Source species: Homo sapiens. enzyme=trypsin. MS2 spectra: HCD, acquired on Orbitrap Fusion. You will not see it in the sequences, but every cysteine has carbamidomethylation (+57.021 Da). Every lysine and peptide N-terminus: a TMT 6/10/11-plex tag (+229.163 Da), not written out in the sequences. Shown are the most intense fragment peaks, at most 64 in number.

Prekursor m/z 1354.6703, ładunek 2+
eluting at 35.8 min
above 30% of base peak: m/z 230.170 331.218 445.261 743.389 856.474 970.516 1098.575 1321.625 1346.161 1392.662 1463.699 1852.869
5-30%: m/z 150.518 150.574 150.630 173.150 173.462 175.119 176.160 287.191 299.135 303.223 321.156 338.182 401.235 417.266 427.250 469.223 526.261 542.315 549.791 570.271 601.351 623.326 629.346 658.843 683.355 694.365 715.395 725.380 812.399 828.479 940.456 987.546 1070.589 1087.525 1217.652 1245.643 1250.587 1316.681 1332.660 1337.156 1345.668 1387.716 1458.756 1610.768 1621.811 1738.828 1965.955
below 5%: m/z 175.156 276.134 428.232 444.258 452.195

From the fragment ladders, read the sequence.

Precursor (2+) at m/z 1354.6703: neutral mass 2707.326 Da.

Take water plus a proton (19.018) as the start and read the y series from the C-terminus:
y1 175.119: +156.101 = R
y2 338.182: +163.063 = Y
y3 469.223: +131.041 = M
y4 570.271: +101.048 = T
y5 683.355: +113.084 = L/I
y6 812.399: +129.044 = E
y7 940.456: +128.057 = Q
y8 1087.525: +147.069 = F
y9 1250.587: +163.062 = Y
y10 1321.625: +71.038 = A
y11 1392.662: +71.037 = A
y12 1463.699: +71.037 = A
y13 1610.768: +147.069 = F
y14 1738.828: +128.060 = Q
y15 1852.869: +114.041 = N
y16 1965.955: +113.086 = L/I
Remaining mass between the last y ion and MH+: 742.38 = a stretch of undetermined residues

Beginning at a proton (1.007), read the b ions from the N-terminus:
b1 331.218: +330.211 = T with the terminal +229.16
b2 445.261: +114.043 = N
b3 542.315: +97.054 = P
b4 629.346: +87.031 = S
b5 743.389: +114.043 = N
b6 856.474: +113.085 = L/I
b7 970.516: +114.042 = N
b8 1098.575: +128.059 = Q
b9 1245.643: +147.068 = F
b10 1316.681: +71.038 = A
b11 1387.716: +71.035 = A
b12 1458.756: +71.040 = A
b13 1621.811: +163.055 = Y

So the match is TNPSNINQFAAAYFQELTMYR, and its mass works out to 2707.327 Da. Telling L from I takes more than these masses.

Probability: 0.99
Peak assignments:
175.119: y1
338.182: y2
469.223: y3
570.271: y4
683.355: y5
812.399: y6
940.456: y7
1087.525: y8
1250.587: y9
1321.625: y10
1392.662: y11
1463.699: y12
1610.768: y13
1738.828: y14
1852.869: y15
1965.955: y16
331.218: b1
445.261: b2
542.315: b3
629.346: b4
743.389: b5
856.474: b6
970.516: b7
1098.575: b8
1245.643: b9
1316.681: b10
1387.716: b11
1458.756: b12
1621.811: b13
321.156: y2-NH3
452.195: y3-NH3
427.250: b2-H2O
428.232: b2-NH3
725.380: b5-H2O
303.223: a1
417.266: a2
601.351: a4
715.395: a5
828.479: a6
1217.652: a9
1345.668: p-H2O^2+
1346.161: p-NH3^2+
276.134: QF internal
299.135: NPS internal
526.261: PSNIN internal
230.170: intact tag